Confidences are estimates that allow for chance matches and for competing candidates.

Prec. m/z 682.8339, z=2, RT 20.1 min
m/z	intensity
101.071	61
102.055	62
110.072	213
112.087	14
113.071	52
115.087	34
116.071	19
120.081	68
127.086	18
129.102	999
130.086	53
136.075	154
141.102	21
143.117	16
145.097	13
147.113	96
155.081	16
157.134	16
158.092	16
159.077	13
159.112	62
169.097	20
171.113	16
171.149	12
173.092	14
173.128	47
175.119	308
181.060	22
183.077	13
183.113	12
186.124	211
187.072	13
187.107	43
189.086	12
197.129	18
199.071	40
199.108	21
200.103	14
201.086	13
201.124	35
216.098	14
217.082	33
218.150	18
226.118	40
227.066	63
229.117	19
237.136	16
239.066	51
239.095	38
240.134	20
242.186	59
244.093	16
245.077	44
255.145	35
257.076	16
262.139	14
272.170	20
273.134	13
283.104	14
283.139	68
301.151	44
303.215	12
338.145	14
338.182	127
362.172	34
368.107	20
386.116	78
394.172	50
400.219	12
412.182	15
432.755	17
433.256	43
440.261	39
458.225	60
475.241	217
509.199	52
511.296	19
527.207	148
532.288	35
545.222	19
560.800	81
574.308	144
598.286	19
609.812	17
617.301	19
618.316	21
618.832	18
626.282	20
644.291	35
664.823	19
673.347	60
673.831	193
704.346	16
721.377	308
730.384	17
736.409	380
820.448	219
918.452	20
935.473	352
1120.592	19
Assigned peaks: 102.055 is a1, 110.072 is immonium H, 112.087 is immonium R-17, 120.081 is immonium F, 136.075 is immonium Y, 158.092 is y1-17, 175.119 is y1, 186.124 is int GK, 217.082 is a2, 227.066 is b2-18, 237.136 is int VH, 245.077 is b2, 301.151 is int DGK, 338.182 is y2, 362.172 is int DVF, 400.219 is int GKDV, 412.182 is b4-18, 475.241 is y3, 527.207 is b5-18, 532.288 is y8^2+, 545.222 is b5, 560.800 is y9^2+, 574.308 is y4, 618.316 is y10^2+, 626.282 is b6-18, 644.291 is b6, 673.831 is precursor-18^2+, 704.346 is y5-17, 721.377 is y5, 820.448 is y6, 918.452 is y7-17, 935.473 is y7, 1120.592 is y9
Top candidate: EDGKDVFVHYR, probability 99%
Mods: none | Elemental formula: C61H89N17O19 | Calculated monoisotopic mass: 1363.6521 Da | Bonds covered: 10 of 10 | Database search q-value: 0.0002 | Neutral mass: 1363.653 Da | Order not fixed by the main ion series: none

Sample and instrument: Enzyme: trypsin. Mass spectrometer used: Q Exactive.